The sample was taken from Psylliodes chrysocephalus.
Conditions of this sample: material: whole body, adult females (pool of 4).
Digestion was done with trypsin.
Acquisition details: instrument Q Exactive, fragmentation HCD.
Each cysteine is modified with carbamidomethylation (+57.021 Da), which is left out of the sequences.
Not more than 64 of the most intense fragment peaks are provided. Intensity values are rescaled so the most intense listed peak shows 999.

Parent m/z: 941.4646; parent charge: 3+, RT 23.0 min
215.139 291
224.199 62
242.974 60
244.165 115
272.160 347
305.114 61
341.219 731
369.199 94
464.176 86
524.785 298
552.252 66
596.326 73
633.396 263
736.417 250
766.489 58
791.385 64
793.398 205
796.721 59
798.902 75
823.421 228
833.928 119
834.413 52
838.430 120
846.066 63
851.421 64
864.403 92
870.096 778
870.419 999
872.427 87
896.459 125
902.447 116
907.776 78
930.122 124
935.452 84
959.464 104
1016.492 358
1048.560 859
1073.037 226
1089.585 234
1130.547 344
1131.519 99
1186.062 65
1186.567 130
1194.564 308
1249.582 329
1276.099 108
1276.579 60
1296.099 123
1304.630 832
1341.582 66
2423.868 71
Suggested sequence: TIGYQDINNHACTTGKPINQGGIHGR
Probability: 99%
Not ruled out: none
Modified residues: only the fixed ones
Formula: C118H188N40O39S
Share of listed intensity explained: 50%
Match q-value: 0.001
From protein: glutamate dehydrogenase [NAD(P)(+)] (PSYICH_LOCUS13718, A0A9P0D849)
Location: 240-265
Taxon: Psylliodes chrysocephalus
Stretches of unproven order: A11-K16, P17-I18, N19-Q20, G21-I23, G25-R26
Assignments:
215.139: b2
244.165: a3
272.160: b3
369.199: y3
464.176: int. GYQD
524.785: y10^2+
596.326: y6
791.385: b7
833.928: y16^2+
838.430: y8
902.447: y17^2+
907.776: y25^3+
935.452: prec-18^3+
959.464: y18^2+
1016.492: y19^2+
1048.560: y10
1073.037: y20^2+
1130.547: y21^2+
1186.062: y22-17^2+
1186.567: y22-17^2+ 13C
1194.564: y22^2+
1276.099: y23^2+
1296.099: b24^2+
1304.630: y24^2+